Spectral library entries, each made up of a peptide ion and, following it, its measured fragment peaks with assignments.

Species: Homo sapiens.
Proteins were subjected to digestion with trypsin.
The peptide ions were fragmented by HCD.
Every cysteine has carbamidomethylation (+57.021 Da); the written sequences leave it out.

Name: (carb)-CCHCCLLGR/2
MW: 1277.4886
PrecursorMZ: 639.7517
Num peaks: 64
110.0717 91 imm. H
112.0873 8 imm. R-NH3
115.0870 4
116.0167 4
120.0811 10
127.0866 5
129.1025 11
133.0430 42 imm. C(cam)
136.0758 5
138.0663 4
139.0501 7
155.0929 5
158.0924 13 y1-NH3
159.0222 8
172.1077 4
173.0920 4
175.1189 33 y1
176.0488 25 a1
178.0644 23
204.0436 32 b1
215.1138 11 y2-NH3
219.1488 8
226.1180 6
232.1402 55 y2
247.1444 4
253.0746 5
270.1018 12 internal-CH-CO
273.0652 10
281.0699 8
298.0965 25 internal-CH
321.0681 12 internal-CC
328.1972 4 y3-NH3
345.2240 29 y3
349.1068 7
364.0745 6 b2
365.1059 5
367.1180 10
393.0963 4
434.1525 11 internal-CCL
456.1112 13
458.1268 13 internal-CHC
458.2185 45 y7++
458.3088 18 y4
473.1387 5 a3
484.1055 6
501.1332 7 b3
529.2277 5
529.7206 8 y8-NH3++
538.2331 20 y8++
555.2241 4
609.7361 11
618.2475 21
618.3399 48 y5
631.2355 13 precursor-NH3++
661.1623 5 b4
687.3608 4
730.1851 4
761.3423 6 y6-NH3
778.3683 100 y6
804.1749 4
821.1932 5 b5
891.2696 4
915.4270 44 y7
1075.4574 13 y8
Probability: 0.99